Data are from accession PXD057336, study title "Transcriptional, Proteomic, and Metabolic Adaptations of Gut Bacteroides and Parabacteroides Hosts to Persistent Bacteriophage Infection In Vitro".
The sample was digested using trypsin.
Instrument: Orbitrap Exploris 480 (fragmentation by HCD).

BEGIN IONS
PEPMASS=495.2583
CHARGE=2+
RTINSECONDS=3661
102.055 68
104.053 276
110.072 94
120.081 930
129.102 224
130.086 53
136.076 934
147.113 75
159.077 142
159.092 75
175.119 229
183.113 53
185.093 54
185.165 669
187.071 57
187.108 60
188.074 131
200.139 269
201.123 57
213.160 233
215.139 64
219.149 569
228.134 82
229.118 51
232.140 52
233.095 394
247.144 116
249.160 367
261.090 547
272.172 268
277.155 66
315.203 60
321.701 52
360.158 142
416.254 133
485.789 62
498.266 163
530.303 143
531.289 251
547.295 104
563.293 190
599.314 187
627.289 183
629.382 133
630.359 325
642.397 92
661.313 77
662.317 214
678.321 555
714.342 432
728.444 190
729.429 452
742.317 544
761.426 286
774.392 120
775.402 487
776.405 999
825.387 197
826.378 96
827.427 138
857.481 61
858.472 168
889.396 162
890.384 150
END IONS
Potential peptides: {"MEVVN[Deamidated]ALGR": "95%"}
Modifications: deamidation on N5; Precursor error: +0.9 ppm; Measured neutral mass: 988.502 Da
Annotation: 102.055 imm(E), 104.053 imm(M), 175.119 y1, 232.140 y2, 233.095 a2, 261.090 b2, 360.158 b3, 531.289 y5, 627.289 b6-H2O, 630.359 y6, 729.429 y7, 858.472 y8